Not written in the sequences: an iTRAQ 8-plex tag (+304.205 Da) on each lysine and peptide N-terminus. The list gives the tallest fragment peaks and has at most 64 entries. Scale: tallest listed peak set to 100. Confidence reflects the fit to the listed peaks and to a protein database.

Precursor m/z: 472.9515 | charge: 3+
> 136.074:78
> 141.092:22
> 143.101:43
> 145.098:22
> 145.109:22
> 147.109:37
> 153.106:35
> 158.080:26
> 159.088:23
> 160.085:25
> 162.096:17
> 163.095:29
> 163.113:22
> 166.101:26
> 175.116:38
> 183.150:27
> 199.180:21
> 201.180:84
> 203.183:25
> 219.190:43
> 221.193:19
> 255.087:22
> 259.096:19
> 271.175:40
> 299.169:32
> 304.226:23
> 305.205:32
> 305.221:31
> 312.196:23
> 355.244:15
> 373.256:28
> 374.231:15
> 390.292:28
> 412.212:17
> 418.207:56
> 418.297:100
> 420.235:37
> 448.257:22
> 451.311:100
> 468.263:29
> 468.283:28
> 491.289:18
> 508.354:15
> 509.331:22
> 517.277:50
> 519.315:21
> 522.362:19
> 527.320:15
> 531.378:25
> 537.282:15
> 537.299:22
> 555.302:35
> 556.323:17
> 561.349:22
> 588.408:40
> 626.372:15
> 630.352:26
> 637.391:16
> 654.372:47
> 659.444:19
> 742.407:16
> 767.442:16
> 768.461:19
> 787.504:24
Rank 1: LIGAQIVGGER
How sure: confident, 99%
Next best: none
Mods: only the fixed ones | Molecular formula: C55[13C]7H109N18[15N]O18 | Monoisotopic mass: 1415.8403 Da | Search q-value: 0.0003 | From protein: NADH oxidase (TEU_04150, A0A097QT06) | Residues: 378-388 | Species: Thermococcus eurythermalis | Order not shown by the fragments: G8-E10
Matched peaks:
y_1 175.116
y_4 418.207
b_1 418.297
y_10-H2O²⁺ 491.289
y_5 517.277
b_2 531.378
b_3 588.408
y_6 630.352
b_4 659.444
b_5 787.504

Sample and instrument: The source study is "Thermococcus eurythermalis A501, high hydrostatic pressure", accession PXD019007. The biological source of the sample is Thermococcus eurythermalis. Experimental condition: strain: A501; material: cells; medium: Thermococcales rich medium; genome: CP008887-CP008888. Protease used: trypsin. Recorded on TripleTOF 5600.